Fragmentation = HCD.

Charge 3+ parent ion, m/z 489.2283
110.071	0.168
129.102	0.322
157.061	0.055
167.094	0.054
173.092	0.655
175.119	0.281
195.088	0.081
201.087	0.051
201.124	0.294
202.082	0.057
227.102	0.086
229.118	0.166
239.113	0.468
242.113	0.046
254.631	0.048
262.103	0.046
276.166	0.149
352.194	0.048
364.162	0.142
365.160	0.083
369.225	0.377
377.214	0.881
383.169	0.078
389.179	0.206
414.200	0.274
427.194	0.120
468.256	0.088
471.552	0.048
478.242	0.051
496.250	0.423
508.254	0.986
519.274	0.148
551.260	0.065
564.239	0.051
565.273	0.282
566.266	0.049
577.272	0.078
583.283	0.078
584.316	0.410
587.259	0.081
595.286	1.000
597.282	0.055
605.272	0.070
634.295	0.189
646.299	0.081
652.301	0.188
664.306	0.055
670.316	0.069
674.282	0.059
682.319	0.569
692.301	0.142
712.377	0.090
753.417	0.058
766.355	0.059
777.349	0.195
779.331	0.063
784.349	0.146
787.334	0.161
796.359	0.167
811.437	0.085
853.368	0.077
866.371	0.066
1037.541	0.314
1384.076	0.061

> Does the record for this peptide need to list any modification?
No, nothing to report.

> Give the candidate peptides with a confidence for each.
1) THSGLSSNSSMTTR [secure]

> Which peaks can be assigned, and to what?
y1: 175.12
y2: 276.17
y3: 377.21
y4: 508.25
y4(2+): 254.63
y5: 595.29
y6: 682.32
y7: 796.36
b2: 239.11
b4: 383.17
b5: 496.25
b6: 583.28
b7: 670.32
y5-18: 577.27
y6-18: 664.31
y7-17: 779.33
y8-17: 866.37
b4-18: 365.16
b5-18: 478.24
b6-18: 565.27
b7-18: 652.30
b9-18(2+): 427.19
a5: 468.26
internal LS: 201.12
internal SN: 202.08
Imm-H: 110.07

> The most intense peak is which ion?
The peak at m/z 595.286 comes from y5, that is, the last 5 residues (SMTTR), charge 1+.

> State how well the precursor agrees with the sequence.
theoretical_mz=489.2282; error=+0.2 ppm.

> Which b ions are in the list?
b2, b4, b5, b6 and b7.